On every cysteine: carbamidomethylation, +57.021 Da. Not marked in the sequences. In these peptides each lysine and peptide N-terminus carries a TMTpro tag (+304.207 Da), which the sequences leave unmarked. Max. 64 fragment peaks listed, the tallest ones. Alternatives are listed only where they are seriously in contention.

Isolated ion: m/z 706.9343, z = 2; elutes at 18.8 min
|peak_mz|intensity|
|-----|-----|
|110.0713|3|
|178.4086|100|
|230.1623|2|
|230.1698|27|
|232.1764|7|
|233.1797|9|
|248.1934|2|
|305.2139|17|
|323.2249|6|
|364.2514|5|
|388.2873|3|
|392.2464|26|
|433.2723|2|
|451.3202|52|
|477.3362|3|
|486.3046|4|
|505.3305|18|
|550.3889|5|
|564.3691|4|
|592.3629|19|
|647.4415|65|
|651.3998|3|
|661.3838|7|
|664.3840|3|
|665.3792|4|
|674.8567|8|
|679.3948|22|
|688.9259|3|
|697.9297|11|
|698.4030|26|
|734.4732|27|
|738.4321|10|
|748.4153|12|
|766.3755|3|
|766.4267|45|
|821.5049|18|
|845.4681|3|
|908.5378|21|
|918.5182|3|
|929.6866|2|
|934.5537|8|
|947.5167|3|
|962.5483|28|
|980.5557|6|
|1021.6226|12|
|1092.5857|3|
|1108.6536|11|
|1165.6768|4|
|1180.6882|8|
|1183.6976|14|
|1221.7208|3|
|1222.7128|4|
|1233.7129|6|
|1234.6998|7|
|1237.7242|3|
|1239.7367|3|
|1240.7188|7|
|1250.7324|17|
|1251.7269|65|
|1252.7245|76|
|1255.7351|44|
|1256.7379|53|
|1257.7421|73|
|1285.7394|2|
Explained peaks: 451.3202: y1 +K; 550.3889: y2 +V; 647.4415: y3 +P; 734.4732: y4 +S; 821.5049: y5 +S; 908.5378: y6 +S; 1021.6226: y7 +L; 392.2464: b1 +S; 505.3305: b2 +L; 592.3629: b3 +S; 679.3948: b4 +S; 766.4267: b5 +S; 962.5483: b7 +PV; 661.3838: b4-H2O; 748.4153: b5-H2O; 845.4681: b6-H2O; 364.2514: a1; 477.3362: a2; 564.3691: a3; 651.3998: a4; 738.4321: a5; 934.5537: a7; 697.9297: p-H2O^2+; 305.2139: intact tag
Leading candidate: SLSSSPVK (prob. 0.99)
Chemical formula: C50[13C]14H111N11[15N]4O19
Mass error: +0.6 ppm
Share of listed intensity explained: 41%
Protein's organism: Homo sapiens
Neutral mass: 1411.854 Da
Residues whose order the peaks leave open: none

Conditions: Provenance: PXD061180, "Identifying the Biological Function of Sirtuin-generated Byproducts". This sample is of Homo sapiens origin. Conditions of this sample: strain: HCT116; material: cell lysate; extract: soluble fraction after 48-58 °C heat gradient; multiplexed treatments: water control, O-acetyl-ADP-ribose, ADP-ribose, nicotinamide, NAD, AMP (1 mM each). Cleavage enzyme: trypsin. The instrument in this experiment was Orbitrap Fusion Lumos; ions were fragmented by HCD.